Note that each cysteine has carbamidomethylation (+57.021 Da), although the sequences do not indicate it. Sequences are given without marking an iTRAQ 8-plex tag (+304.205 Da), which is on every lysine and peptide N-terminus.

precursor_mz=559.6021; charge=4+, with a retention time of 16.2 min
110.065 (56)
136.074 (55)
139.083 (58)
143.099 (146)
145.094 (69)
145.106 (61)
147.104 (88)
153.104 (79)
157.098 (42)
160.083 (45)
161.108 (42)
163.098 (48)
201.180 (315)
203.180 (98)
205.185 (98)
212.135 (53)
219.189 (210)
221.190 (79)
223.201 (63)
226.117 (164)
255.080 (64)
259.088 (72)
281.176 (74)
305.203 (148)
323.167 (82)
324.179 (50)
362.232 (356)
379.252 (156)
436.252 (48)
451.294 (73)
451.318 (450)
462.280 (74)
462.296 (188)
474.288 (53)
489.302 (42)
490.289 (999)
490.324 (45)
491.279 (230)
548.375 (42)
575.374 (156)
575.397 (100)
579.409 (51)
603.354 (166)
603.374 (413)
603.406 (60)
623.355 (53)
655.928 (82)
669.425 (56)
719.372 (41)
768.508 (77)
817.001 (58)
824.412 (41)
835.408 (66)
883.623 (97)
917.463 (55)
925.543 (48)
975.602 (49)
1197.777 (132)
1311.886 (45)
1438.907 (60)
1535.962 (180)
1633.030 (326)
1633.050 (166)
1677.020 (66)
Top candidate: GQIPPQISNLKK (0.99)
Modified residues: only the fixed ones
Calculated monoisotopic mass: 2234.3879 Da
Measured neutral mass: 2234.379 Da
Marked peaks: 451.318: y1, 883.623: y2, 1197.777: y5, 655.928: y6²⁺, 1438.907: y7, 1535.962: y8, 1633.030: y9, 817.001: y9²⁺, 362.232: b1, 490.289: b2, 603.374: b3, 925.543: b6, 462.296: a2, 575.374: a3, 226.117: int(PQ), 436.252: int(QIPP)

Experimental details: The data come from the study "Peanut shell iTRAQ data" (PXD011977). Source species: Arachis hypogaea. Experimental condition: run type: fraction series; material: shell; extract: high-pH reversed-phase peptide fraction; itraq channels: mixed treatment conditions. Protein cleavage by trypsin. Instrument used: TripleTOF 5600.